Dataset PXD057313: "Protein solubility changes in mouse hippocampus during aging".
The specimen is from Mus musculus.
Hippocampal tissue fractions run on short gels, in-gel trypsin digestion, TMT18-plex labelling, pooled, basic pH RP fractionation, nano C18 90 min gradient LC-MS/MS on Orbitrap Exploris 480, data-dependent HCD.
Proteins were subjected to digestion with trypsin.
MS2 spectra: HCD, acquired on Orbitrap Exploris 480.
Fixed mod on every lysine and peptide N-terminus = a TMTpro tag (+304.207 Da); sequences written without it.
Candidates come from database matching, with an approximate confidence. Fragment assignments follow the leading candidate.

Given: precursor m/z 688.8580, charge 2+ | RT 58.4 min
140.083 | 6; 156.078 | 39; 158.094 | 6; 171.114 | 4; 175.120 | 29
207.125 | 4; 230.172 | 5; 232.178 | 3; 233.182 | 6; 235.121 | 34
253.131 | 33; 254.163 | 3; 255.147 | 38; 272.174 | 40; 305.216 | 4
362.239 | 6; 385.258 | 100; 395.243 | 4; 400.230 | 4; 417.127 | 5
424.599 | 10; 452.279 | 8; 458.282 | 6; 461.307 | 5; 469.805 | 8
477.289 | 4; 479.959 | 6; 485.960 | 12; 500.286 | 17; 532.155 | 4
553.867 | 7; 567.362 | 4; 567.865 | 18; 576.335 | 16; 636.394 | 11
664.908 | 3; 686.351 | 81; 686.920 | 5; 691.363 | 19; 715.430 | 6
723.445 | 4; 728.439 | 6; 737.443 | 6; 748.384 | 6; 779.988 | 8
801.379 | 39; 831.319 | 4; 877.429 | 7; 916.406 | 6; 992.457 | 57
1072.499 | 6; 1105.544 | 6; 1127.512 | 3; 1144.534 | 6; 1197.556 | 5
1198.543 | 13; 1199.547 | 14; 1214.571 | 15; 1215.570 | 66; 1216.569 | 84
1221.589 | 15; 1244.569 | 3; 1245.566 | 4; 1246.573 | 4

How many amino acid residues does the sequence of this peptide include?
Its length is 10 residues.

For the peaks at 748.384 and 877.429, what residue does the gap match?
Peak-to-peak difference 129.045; matches glutamate (E), residue mass 129.043.

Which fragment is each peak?
175.120 (y1 +R); 272.174 (y2 +P); 385.258 (y3 +I); 500.286 (y4 +D); 686.351 (y6 +GE); 801.379 (y7 +D); 916.406 (y8 +D); 362.239 (b1 +G); 461.307 (b2 +V); 576.335 (b3 +D); 691.363 (b4 +D); 748.384 (b5 +G); 877.429 (b6 +E); 992.457 (b7 +D); 1105.544 (b8 +I); 158.094 (y1-NH3); 254.163 (y2-H2O); 255.147 (y2-NH3); 417.127 (int. DDGE); 305.216 (tag ion)

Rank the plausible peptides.
GVDDGEDIPR, high, 99%